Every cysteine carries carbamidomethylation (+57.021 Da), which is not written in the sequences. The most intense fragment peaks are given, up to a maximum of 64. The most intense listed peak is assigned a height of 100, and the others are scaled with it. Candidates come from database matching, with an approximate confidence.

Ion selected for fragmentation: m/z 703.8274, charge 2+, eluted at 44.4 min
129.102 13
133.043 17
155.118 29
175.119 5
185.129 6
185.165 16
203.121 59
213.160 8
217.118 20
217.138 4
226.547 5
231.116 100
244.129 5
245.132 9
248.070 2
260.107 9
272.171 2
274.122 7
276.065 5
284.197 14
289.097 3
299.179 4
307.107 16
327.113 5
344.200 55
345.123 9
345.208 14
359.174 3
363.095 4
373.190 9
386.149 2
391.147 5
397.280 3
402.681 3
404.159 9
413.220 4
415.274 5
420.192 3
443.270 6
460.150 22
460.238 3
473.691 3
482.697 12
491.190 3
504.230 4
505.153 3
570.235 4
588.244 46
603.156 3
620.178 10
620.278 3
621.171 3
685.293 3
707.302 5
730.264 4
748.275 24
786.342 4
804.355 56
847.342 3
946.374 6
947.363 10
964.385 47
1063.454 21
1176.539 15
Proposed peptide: VMLVCPSCDKPT
How sure: 99%
Modifications: only the fixed ones
Theoretical neutral mass: 1405.6404 Da
Matched intensity: 76%
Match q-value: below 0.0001
Source protein: Large ribosomal subunit protein uL24 (rplX, H9UD86)
Organism: Fervidobacterium pennivorans
Observed mass: 1405.640 Da
Specificity: one end was not made by the enzyme
Fragment matches:
133.043  immonium C(cam)
185.165  int. LV-CO
203.121  a2
213.160  int. LV
217.118  y2
217.138  int. ML-CO
231.116  b2
244.129  int. DK
245.132  int. ML
248.070  int. SC
260.107  int. VC
276.065  int. CD
327.113  int. CPS-H2O
344.200  b3
345.123  int. CPS
363.095  int. SCD
373.190  int. LVC
402.681  y7(2+)
404.159  int. CDK
415.274  a4
443.270  b4
460.150  int. PSCD
460.238  y4
473.691  y8-H2O(2+)
482.697  y8(2+)
491.190  int. SCDK
504.230  int. MLVC
505.153  int. CPSC
588.244  int. PSCDK
685.293  int. PSCDKP
707.302  y6
786.342  y7-H2O
804.355  y7
946.374  y8-H2O
947.363  y8-NH3
964.385  y8
1063.454  y9
1176.539  y10

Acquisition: organism=Fervidobacterium pennivorans DSM 9078. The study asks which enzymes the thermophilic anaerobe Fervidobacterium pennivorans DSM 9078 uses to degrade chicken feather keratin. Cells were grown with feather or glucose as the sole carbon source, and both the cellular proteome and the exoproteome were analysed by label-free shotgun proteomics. Digestion enzyme: trypsin. The spectra were recorded on Orbitrap Exploris 480.